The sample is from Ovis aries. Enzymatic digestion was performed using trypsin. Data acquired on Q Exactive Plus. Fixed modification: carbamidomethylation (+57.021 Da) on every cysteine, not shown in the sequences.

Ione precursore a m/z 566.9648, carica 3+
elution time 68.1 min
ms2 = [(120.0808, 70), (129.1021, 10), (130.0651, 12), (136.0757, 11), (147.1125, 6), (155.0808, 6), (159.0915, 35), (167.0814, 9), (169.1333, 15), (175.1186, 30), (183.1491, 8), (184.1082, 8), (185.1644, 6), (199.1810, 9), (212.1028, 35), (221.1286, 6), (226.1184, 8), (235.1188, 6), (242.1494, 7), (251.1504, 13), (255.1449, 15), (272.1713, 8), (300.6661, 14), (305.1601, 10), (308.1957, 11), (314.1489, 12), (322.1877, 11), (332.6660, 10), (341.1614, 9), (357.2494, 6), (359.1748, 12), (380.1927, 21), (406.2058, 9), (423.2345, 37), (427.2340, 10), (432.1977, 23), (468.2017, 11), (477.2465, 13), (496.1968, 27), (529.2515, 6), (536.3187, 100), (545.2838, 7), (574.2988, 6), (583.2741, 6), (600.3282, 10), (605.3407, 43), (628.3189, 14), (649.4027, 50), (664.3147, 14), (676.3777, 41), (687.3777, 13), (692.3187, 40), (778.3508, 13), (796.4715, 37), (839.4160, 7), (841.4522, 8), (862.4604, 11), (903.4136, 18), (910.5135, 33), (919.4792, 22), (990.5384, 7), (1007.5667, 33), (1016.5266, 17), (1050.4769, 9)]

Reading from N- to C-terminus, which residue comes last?
That is arginine (R).

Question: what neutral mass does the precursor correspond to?
1697.873 Da, calculated as (m/z − 1.00728) × 3.

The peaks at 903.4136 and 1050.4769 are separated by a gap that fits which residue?
Taking the difference yields 147.0633, in agreement with phenylalanine (F), residue mass 147.0684.

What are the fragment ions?
536.3187: y4; 120.0808: imm(F); 649.4027: y5; 692.3187: b6; 423.2345: y3; 796.4715: y6; 212.1028: internal-PN; 910.5135: y7; 1007.5667: y8; 175.1186: y1; 496.1968: b4; 432.1977: b4-CH4SO; 903.4136: b8; 628.3189: b6-CH4SO; 322.1877: y2; 468.2017: a4; 305.1601: y2-NH3; 406.2058: y3-NH3; 1050.4769: b9; 184.1082: internal-PN-CO; 839.4160: b8-CH4SO; 545.2838: internal-PNHPV; 990.5384: y8-NH3; 529.2515: b5-CH4SO; 235.1188: internal-HP

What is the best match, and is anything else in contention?
M[Oxidation]PNHPVPNFLLTFR
Chance of being right: 98%
Not ruled out: none

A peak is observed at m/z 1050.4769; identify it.
The ion b9 gives the peak at m/z 1050.4769; it corresponds to the first 9 residues (MPNHPVPNF), charge 1+.

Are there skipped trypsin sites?
Count: 0.

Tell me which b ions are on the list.
b4, b6, b8 and b9.

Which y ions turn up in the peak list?
y1, y2, y3, y4, y5, y6, y7 and y8.